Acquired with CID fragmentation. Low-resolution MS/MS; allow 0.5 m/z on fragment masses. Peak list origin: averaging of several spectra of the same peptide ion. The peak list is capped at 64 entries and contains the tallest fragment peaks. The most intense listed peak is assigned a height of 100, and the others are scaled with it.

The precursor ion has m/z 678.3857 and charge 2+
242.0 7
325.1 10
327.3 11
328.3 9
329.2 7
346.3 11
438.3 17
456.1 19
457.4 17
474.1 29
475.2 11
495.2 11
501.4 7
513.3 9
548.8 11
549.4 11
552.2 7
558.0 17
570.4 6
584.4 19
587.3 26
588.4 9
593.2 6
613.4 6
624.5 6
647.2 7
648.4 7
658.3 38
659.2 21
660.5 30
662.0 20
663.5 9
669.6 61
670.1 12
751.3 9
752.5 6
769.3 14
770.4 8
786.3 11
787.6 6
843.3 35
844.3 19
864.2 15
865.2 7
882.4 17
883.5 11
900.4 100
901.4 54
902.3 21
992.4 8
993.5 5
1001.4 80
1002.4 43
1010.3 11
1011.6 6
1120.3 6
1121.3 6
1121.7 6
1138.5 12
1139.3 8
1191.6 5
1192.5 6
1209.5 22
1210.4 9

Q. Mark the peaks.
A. 900.4: y9, 1001.4: y10, 669.6: parent-18(2+), 901.4: y9 isotope, 1002.4: y10 isotope, 658.3: y6, 843.3: y8, 474.1: y4, 587.3: y5, 1209.5: b13, 659.2: y6 isotope, 844.3: y8 isotope, 456.1: b5 or y4-18, 584.4: y12-18(2+), 882.4: b10, 558.0: y11(2+), 438.3: b5-18, 769.3: b9, 1138.5: b12, 495.2: b6-18, 548.8: y11-18(2+), 475.2: y4 isotope, 883.5: b10 isotope, 786.3: y7, 588.4: y5 isotope, 751.3: b9-18, 1210.4: b13 isotope, 513.3: b6, 992.4: b11-18, 770.4: b9 isotope, 1139.3: b12 isotope, 501.4: y10(2+), 242.0: b3, 552.2: b7-18, 1192.5: b13-17, 593.2: y12(2+), 1191.6: b13-18

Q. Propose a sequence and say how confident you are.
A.
  LGALTGGQALQQAK, 99%

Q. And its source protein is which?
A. Isocitrate lyase (aceA, P0A9G6), residues 69 to 82.

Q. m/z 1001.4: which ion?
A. The ion y10 gives the peak at m/z 1001.4; it corresponds to the last 10 residues (TGGQALQQAK), charge 1+.

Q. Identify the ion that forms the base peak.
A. You are looking at y9 at m/z 900.4, which corresponds to the last 9 residues (GGQALQQAK), charge 1+.

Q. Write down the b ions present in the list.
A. b3, b6, b9, b10, b12 and b13.